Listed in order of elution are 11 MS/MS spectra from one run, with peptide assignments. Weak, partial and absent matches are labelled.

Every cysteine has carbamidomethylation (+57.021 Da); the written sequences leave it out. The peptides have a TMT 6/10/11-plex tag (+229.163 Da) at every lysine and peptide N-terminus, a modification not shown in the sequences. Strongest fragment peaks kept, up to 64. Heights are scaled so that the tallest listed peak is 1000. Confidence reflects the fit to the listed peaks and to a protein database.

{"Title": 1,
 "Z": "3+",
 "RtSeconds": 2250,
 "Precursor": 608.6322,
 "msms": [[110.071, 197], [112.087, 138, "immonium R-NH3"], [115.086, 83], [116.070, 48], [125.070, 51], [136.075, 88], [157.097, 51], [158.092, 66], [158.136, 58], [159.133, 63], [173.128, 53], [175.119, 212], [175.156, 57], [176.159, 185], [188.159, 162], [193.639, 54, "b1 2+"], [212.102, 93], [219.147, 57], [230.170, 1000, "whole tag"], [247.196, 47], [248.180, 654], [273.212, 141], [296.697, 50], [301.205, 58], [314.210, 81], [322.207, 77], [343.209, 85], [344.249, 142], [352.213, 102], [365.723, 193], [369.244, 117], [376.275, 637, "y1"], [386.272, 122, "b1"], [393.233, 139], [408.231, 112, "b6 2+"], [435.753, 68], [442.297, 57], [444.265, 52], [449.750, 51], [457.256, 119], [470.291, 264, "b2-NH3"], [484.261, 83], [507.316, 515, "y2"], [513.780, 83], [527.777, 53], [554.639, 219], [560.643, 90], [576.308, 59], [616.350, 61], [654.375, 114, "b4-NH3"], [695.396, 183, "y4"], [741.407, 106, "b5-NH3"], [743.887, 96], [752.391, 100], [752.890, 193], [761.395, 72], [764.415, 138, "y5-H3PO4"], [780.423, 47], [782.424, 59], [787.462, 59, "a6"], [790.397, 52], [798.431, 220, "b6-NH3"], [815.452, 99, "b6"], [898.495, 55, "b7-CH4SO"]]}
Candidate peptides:
1. RTPSSGM[+15.9949]S[+79.9663]STMK (0.85)
2. RTPSSGM[+15.9949]SST[+79.9663]MK (0.05)
Positional isomers that this scan does not fully resolve.
Explained intensity: 43%
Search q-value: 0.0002

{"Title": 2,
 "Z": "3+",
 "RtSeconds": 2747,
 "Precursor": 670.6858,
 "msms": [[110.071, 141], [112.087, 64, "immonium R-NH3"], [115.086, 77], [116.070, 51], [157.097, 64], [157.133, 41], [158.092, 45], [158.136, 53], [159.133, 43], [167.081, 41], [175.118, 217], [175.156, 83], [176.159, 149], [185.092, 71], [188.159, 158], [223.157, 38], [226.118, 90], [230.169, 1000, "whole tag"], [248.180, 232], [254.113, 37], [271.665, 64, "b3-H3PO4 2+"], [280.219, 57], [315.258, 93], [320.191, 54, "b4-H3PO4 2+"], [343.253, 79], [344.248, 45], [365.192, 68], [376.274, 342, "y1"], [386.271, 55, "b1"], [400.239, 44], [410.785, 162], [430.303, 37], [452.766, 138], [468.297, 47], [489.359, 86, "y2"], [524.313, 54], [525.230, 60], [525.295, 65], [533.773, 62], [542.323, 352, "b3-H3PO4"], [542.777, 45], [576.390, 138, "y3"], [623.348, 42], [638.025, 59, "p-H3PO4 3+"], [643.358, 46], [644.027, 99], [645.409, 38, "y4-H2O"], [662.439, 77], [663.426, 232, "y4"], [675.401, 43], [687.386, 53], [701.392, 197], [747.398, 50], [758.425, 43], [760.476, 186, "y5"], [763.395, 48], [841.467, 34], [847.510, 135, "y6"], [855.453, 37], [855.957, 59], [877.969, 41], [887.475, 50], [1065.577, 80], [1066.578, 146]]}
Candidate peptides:
1. RSS[+79.9663]PPSAGNSPSSLK (0.85)
2. RS[+79.9663]SPPSAGNSPSSLK (0.10)
Positional isomers that this scan does not fully resolve.
Explained intensity: 42%

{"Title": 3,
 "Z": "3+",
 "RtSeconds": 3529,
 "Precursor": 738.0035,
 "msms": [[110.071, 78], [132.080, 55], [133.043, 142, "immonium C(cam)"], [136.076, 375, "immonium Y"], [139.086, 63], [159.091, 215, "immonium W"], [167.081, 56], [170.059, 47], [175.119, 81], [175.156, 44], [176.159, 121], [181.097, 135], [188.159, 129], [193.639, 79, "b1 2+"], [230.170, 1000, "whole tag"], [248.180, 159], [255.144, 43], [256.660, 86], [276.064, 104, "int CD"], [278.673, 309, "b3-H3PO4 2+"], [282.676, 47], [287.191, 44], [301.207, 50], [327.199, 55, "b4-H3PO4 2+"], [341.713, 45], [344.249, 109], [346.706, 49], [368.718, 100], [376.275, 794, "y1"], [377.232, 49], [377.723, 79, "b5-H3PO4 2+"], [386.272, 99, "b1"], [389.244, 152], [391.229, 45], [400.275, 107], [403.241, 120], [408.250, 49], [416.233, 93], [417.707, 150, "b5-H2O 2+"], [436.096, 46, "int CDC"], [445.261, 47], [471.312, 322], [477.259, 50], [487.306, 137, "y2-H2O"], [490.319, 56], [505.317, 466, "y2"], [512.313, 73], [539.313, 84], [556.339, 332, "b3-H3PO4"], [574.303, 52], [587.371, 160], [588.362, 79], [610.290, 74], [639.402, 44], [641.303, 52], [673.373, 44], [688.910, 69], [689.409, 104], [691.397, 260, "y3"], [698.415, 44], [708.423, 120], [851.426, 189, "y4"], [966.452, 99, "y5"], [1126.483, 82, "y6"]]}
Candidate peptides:
1. RTS[+79.9663]PTAYCDCWEK (0.90)
2. RT[+79.9663]SPTAYCDCWEK (0.10)
Positional isomers that this scan does not fully resolve.
Explained intensity: 58%

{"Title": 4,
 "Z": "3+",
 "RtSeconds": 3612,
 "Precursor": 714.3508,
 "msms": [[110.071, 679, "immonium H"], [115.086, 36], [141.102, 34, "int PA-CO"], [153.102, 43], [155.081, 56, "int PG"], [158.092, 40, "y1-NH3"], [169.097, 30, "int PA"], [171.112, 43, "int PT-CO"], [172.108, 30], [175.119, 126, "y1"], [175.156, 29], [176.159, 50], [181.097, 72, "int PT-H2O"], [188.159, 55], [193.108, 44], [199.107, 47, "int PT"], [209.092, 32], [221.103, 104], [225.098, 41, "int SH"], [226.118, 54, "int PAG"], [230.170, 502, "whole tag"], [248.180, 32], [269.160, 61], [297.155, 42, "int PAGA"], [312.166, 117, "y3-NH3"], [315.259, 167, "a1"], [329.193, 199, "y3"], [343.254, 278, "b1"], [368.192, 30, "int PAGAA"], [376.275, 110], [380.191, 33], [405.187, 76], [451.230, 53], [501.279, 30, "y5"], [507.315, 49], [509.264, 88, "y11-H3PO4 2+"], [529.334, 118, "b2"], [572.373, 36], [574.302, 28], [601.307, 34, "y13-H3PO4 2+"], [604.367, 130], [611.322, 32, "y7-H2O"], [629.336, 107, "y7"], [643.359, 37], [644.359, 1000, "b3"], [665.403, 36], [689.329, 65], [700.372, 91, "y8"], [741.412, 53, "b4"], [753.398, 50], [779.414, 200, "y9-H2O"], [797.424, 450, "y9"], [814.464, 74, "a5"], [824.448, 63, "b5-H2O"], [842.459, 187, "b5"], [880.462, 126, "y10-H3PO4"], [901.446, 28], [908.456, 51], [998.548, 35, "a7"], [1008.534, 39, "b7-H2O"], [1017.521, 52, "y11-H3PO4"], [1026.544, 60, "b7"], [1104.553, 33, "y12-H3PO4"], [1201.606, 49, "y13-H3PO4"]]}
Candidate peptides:
1. IWDPTPSHT[+79.9663]PAGAATPGR (0.99)
Explained intensity: 81%

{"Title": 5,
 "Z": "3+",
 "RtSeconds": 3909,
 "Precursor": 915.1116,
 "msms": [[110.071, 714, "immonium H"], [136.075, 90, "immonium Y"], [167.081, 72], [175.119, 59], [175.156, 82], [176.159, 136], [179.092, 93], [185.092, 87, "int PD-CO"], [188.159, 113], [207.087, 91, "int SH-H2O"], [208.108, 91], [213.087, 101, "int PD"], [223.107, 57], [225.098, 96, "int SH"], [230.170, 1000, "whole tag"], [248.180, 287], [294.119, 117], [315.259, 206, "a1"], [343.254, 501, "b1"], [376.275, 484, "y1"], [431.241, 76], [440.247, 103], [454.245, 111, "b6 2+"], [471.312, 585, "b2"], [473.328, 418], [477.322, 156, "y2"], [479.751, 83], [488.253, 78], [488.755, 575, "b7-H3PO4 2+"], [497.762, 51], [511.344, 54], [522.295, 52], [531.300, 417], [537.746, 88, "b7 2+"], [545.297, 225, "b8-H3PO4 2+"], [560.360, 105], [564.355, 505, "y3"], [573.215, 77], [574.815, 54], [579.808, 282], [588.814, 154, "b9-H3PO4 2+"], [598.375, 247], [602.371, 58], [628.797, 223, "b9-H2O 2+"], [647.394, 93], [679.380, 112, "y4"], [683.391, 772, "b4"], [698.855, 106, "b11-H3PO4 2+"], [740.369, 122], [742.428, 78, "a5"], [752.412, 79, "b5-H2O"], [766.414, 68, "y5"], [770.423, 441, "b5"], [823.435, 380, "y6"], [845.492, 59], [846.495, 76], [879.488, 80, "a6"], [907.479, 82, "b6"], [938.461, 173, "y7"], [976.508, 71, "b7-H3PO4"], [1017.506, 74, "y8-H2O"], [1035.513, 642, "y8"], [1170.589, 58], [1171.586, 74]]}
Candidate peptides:
1. IQPDSHS[+79.9663]LSYGTLPDGSDSTK (0.99)
Explained intensity: 71%
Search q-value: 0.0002

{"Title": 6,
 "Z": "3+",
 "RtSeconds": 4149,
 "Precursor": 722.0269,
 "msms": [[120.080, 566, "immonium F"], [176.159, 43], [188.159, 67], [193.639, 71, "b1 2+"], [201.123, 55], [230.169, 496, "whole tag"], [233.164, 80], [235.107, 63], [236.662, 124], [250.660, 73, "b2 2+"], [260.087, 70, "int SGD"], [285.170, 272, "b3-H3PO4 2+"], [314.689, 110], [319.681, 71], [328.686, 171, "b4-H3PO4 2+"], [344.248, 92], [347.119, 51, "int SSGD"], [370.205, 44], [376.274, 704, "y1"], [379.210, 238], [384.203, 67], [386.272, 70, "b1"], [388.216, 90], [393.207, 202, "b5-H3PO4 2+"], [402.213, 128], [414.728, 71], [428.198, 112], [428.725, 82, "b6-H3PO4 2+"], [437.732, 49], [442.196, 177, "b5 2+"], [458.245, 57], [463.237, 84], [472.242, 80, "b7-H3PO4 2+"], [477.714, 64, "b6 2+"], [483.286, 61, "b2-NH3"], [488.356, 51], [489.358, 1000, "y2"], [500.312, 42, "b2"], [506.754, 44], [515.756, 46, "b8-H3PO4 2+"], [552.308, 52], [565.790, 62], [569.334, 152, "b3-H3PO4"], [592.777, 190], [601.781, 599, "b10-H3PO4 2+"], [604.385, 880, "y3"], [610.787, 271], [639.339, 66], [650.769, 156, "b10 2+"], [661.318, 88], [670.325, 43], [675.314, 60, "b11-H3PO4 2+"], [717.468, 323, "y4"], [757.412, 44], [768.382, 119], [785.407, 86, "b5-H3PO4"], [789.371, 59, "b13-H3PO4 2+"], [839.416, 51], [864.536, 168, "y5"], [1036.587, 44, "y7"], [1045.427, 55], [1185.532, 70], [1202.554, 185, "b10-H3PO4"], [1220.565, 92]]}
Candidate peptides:
1. RNS[+79.9663]SEASSGDFLDLK (0.99)
Explained intensity: 70%

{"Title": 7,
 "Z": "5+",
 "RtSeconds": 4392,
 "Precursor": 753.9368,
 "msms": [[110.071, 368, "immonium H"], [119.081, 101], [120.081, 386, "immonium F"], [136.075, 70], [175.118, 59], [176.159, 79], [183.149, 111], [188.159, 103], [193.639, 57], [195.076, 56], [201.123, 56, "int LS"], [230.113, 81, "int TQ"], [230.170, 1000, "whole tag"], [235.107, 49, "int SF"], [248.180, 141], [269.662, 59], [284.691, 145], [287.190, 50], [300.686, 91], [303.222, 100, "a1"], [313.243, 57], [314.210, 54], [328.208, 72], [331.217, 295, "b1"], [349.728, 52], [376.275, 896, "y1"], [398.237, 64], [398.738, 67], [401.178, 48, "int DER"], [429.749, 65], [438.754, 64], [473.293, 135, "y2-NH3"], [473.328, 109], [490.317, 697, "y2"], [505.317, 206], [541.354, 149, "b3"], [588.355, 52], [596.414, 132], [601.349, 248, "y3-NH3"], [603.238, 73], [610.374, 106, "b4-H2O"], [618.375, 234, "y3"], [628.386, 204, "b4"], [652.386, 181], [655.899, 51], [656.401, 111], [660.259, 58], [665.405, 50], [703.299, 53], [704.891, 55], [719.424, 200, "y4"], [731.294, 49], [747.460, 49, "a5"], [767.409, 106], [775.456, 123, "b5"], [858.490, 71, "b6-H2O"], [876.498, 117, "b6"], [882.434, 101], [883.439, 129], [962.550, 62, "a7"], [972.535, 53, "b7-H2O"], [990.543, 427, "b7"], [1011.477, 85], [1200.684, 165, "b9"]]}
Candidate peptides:
1. TPLSFTNPLHS[+79.9663]DDS[+79.9663]DSDERNSDGAVTQNK (0.20)
2. TPLSFTNPLHS[+79.9663]DDSDS[+79.9663]DERNSDGAVTQNK (0.15)
3. TPLSFTNPLHSDDS[+79.9663]DS[+79.9663]DERNSDGAVTQNK (0.15)
4. TPLSFTNPLHSDDS[+79.9663]DSDERNS[+79.9663]DGAVTQNK (0.15)
Positional isomers that this scan does not fully resolve.

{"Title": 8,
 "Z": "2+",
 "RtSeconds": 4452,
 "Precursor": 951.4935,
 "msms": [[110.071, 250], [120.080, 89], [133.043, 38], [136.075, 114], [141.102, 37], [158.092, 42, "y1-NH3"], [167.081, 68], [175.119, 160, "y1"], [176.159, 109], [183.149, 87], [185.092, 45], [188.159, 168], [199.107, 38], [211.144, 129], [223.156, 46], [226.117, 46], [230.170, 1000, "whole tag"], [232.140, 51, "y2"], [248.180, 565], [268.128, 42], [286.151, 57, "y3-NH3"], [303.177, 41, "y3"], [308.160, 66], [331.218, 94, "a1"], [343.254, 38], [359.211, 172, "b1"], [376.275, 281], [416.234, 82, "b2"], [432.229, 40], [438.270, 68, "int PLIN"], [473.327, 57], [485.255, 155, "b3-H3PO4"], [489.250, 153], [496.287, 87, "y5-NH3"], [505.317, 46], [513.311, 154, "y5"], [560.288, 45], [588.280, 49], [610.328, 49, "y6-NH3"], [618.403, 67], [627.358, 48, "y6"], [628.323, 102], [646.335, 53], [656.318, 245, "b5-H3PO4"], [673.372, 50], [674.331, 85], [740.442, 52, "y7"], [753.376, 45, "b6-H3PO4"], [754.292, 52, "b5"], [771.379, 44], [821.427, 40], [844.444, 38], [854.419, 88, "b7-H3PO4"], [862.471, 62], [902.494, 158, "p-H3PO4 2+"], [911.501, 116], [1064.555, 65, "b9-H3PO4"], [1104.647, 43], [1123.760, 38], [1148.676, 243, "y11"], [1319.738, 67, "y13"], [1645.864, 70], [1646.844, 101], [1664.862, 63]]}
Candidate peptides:
1. EGS[+79.9663]GNPTPLINPLAGR (0.85)
Explained intensity: 48%
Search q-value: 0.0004

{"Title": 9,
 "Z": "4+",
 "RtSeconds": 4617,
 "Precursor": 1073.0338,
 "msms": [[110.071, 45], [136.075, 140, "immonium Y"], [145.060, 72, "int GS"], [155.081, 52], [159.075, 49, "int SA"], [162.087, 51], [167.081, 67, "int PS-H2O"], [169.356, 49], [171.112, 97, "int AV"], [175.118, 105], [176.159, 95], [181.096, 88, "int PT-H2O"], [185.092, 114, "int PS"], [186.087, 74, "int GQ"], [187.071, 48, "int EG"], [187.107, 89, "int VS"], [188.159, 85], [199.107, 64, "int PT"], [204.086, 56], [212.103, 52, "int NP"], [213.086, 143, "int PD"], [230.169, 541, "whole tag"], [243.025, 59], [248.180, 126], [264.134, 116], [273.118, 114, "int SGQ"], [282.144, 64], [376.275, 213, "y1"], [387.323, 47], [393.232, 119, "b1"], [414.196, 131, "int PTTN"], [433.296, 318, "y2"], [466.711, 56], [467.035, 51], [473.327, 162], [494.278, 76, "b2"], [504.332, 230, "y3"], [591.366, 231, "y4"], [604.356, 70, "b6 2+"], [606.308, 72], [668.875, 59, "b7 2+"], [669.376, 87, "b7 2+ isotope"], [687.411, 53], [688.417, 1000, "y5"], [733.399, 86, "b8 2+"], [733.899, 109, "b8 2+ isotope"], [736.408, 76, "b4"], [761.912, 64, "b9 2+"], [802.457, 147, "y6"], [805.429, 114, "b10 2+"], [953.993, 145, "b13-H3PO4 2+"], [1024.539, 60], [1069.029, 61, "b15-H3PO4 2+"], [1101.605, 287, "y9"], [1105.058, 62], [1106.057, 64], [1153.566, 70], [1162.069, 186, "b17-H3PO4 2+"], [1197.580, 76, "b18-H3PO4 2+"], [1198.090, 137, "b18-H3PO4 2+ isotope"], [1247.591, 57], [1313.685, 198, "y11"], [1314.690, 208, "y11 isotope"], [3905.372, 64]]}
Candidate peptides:
1. YTLENKEEGSLS[+79.9663]DTEADAVSGQLPDPTTNPSAGK (0.85)
2. YTLENKEEGS[+79.9663]LSDTEADAVSGQLPDPTTNPSAGK (0.10)
Positional isomers that this scan does not fully resolve.
Explained intensity: 78%
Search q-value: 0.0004

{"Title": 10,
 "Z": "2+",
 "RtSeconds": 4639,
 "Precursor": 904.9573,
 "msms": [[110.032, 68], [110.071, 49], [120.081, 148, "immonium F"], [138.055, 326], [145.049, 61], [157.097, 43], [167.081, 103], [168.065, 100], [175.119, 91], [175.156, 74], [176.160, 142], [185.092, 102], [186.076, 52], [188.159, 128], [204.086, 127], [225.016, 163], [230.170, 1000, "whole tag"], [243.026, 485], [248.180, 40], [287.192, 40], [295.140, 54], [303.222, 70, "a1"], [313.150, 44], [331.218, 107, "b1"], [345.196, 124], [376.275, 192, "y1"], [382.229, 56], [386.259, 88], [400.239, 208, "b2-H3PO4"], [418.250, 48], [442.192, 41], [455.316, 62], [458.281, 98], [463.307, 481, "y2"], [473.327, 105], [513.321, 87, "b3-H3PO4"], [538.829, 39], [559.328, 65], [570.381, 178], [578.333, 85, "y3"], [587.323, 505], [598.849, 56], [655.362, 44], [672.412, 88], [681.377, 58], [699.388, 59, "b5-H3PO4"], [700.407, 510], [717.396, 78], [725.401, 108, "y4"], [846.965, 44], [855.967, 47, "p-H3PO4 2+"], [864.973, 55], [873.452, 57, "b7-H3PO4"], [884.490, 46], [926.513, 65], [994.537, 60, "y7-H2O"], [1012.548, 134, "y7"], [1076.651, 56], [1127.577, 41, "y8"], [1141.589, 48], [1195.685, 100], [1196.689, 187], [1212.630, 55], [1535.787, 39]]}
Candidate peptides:
1. TS[+79.9663]LADSSIFDSK (0.90)
2. TSLADS[+79.9663]SIFDSK (0.05)
Positional isomers that this scan does not fully resolve.
Explained intensity: 36%
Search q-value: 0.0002

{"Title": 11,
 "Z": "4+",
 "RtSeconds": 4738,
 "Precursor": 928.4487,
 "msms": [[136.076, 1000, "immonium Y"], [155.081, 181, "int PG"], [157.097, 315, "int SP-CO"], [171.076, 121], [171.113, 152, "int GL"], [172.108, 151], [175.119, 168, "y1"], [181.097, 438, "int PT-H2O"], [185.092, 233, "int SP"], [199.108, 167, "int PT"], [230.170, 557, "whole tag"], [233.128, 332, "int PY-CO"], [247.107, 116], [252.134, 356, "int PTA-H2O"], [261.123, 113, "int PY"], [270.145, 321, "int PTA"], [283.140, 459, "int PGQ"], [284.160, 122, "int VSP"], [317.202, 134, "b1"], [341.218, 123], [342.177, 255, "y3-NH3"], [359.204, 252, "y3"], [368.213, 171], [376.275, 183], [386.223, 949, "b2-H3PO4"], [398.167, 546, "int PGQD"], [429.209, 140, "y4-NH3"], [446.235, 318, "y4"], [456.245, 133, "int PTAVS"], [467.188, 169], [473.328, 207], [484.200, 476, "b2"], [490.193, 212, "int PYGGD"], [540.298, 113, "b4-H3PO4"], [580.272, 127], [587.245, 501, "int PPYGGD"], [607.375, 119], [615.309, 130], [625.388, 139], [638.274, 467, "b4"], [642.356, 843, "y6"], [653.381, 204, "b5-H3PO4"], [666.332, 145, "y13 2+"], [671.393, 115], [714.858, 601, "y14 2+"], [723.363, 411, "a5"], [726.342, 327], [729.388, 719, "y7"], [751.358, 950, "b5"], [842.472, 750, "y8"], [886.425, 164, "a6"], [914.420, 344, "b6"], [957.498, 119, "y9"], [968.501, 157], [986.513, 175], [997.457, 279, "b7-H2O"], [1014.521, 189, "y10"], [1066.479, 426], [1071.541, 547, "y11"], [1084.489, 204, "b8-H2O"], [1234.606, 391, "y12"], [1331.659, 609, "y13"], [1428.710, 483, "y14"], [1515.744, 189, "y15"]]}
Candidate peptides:
1. SS[+79.9663]PGLYTSPGQDSLQPTAVSPPYGGDISPVSPSR (0.98)
Explained intensity: 86%
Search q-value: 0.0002

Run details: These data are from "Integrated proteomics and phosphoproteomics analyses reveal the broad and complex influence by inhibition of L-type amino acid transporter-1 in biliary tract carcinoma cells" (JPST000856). Organism: Homo sapiens. The sample: strain: KKU-100; material: biliary tract cancer cells; extract: IMAC phosphopeptide enrichment. Proteins were cut into peptides with trypsin. Instrument used: Q Exactive.